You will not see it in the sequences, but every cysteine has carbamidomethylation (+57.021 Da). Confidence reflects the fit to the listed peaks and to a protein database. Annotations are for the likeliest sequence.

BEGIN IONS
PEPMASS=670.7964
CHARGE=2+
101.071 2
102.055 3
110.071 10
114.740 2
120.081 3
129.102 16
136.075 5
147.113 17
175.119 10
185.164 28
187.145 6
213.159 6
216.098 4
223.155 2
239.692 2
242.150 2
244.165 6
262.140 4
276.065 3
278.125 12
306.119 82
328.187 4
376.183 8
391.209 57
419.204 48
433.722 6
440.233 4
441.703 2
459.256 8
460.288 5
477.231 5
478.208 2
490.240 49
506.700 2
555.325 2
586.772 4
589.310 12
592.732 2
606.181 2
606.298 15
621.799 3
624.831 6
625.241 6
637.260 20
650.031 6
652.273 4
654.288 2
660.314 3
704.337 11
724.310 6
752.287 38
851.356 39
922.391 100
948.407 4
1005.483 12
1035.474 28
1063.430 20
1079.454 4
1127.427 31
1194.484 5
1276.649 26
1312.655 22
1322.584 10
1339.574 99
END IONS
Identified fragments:
147.113  y1 +K
262.140  y2 +D
376.183  y3 +N
477.231  y4 +T
637.260  y5 +C
752.287  y6 +D
851.356  y7 +V
922.391  y8 +A
1035.474  y9 +I
586.772  y10^2+ +H
306.119  b3 +[-17.0265]-QGH
419.204  b4 +I
490.240  b5 +A
589.310  b6 +V
704.337  b7 +D
1079.454  b10 +CTN
1194.484  b11 +D
129.102  y1-H2O
278.125  a3
391.209  a4
216.098  int TN
276.065  int DC
101.071  immonium Q
110.071  immonium H
Top candidate: [-17.0265]-QGHIAVDCTNDK [very high, 99%]
PTMs: cyclisation to pyroglutamate on the N-terminus
Precursor error: -3.3 ppm
Bond coverage: 10 of 11

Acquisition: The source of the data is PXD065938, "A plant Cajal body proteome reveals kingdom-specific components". Organism(s): Nicotiana benthamiana. The proteins were cleaved with trypsin. The software merged each recognised isotope cluster into one peak at charge 1.